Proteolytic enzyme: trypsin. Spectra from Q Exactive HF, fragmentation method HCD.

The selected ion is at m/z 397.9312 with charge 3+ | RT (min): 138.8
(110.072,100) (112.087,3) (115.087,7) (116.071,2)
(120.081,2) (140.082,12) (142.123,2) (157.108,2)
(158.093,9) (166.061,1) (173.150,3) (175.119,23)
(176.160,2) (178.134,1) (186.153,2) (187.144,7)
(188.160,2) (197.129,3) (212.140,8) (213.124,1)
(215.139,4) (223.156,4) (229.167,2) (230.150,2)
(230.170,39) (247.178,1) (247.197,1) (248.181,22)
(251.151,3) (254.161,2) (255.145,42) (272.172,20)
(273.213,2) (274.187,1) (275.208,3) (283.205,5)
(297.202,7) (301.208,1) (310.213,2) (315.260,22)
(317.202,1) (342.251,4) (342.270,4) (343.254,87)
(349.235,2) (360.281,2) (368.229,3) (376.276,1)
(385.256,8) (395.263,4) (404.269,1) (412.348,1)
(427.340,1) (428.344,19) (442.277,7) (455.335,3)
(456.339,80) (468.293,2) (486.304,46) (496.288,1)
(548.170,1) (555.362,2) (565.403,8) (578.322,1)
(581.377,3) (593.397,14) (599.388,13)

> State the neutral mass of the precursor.
A neutral mass of 1190.772 Da follows from (m/z − 1.00728) × 3.

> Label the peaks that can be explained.
y1+ = 175.119 | y2+ = 272.172 | y3+ = 385.256 | y4+ = 486.304 | y5+ = 599.388 | b1+ = 343.254 | b2+ = 456.339 | b3+ = 593.397 | b3++ = 297.202 | b5++ = 404.269 | y1-H2O+ = 157.108 | y1-NH3+ = 158.093 | y2-H2O+ = 254.161 | y2-NH3+ = 255.145 | y3-NH3+ = 368.229 | y4-H2O+ = 468.293 | y5-H2O+ = 581.377 | b5-H2O++ = 395.263 | a1+ = 315.260 | a2+ = 428.344 | a3+ = 565.403 | int. IT-CO = 187.144 | int. IT-H2O = 197.129 | int. IT = 215.139 | int. IH-CO = 223.156 | int. IH = 251.151 | H immonium = 110.072 | R-NH3 immonium = 112.087 | whole tag = 230.170

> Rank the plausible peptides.
(+229.16)-LIHITLPR
Match confidence: 99%
Close rivals: none

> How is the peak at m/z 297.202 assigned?
The identity of the m/z 297.202 peak is b3++: the first 3 residues (LIH), charge 2+.

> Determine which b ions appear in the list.
b1, b2, b3 and b5.